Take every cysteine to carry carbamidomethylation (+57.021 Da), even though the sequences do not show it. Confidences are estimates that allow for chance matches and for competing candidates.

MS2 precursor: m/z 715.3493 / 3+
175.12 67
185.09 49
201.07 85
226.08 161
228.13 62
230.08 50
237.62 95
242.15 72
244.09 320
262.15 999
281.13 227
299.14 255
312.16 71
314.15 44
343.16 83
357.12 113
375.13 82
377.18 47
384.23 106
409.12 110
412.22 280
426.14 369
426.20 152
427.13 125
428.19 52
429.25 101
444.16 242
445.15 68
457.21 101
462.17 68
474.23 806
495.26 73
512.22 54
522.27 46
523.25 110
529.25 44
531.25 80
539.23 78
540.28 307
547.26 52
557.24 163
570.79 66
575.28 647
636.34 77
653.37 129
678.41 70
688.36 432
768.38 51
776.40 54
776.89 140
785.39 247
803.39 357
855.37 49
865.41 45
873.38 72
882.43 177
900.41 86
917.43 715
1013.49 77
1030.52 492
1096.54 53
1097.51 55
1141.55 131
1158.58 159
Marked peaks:
- y(1) +R, 175.12
- y(2) +S, 262.15
- y(3) +D, 377.18
- y(4) +P, 474.23
- y(4) 2+, 237.62
- y(5) +T, 575.28
- y(6) +L, 688.36
- y(7) +D, 803.39
- y(8) +N, 917.43
- y(9) +L, 1030.52
- y(10) +Q, 1158.58
- y(11) 2+ +L, 636.34
- y(14) 2+ +PSN, 785.39
- b(2) +EN, 244.09
- b(3) +M, 375.13
- b(4) +S, 462.17
- b(8), 873.38
- y(4)-NH3, 457.21
- y(8)-NH3, 900.41
- y(9)-NH3, 1013.49
- y(10)-NH3, 1141.55
- y(10)-H2O 2+, 570.79
- y(14)-H2O 2+, 776.40
- y(14)-NH3 2+, 776.89
- b(2)-H2O, 226.08
- b(3)-H2O, 357.12
- b(4)-H2O, 444.16
- b(5)-H2O, 557.24
- b(8)-H2O, 855.37
- PS internal, 185.09
- NL internal, 228.13
- ND internal, 230.08
- LQ internal, 242.15
- PSN-H2O internal, 281.13
- PSN internal, 299.14
- LND internal, 343.16
- LPSN internal, 412.22
- PSNLQL internal, 653.37
Interpretation: ENMSLPSNLQLNDLTPDSR
ID confidence: 99%
Formula: C88H146N26O34S
Theoretical neutral mass: 2143.0215 Da
Explained intensity: 76%
Protein's organism: Homo sapiens
Measured neutral mass: 2143.026 Da
Order not shown by the fragments: E1-N2, P6-N8

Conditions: The sample was prepared from Homo sapiens. Cleavage enzyme: trypsin. Fragmentation mode: HCD.